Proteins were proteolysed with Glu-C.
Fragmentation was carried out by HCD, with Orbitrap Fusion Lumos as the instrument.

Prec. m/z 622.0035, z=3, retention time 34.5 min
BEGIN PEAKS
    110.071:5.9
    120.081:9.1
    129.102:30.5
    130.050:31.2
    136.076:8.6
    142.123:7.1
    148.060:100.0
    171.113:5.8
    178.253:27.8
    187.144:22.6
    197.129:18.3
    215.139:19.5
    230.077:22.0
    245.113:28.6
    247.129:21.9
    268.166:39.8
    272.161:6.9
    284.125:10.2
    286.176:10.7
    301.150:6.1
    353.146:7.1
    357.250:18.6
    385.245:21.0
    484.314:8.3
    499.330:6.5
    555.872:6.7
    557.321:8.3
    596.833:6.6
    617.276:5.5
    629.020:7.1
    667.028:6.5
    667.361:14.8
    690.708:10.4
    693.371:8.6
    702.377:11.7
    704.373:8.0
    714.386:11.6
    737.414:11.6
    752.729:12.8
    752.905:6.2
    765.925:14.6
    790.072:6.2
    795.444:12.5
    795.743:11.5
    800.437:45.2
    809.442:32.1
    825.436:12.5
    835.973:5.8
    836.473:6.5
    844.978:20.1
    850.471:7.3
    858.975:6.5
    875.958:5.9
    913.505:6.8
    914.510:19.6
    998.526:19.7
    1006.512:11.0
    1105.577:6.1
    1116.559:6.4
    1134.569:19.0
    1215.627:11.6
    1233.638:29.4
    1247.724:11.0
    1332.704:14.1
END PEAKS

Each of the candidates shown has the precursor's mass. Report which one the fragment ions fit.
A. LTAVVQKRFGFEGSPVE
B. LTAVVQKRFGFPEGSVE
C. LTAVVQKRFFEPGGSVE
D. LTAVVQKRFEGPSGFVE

Chosen: B (LTAVVQKRFGFPEGSVE). b and y ion matches: 12 for A, 14 for B, 12 for C and 10 for D.

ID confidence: 99%
Labelled peaks: y1 148.060; y2 247.129; y6 617.276; y15 2+ 825.436; y16 2+ 875.958; b2 215.139; b3 286.176; b4 385.245; b5 484.314; b11 1247.724; b13 2+ 737.414; b14 2+ 765.925; b15 2+ 809.442; b16 2+ 858.975; y1-H2O 130.050; b2-H2O 197.129; b3-H2O 268.166; b15-H2O 2+ 800.437; a2 187.144; a4 357.250; AV internal 171.113; TAV internal 272.161; PEG internal 284.125; F immonium 120.081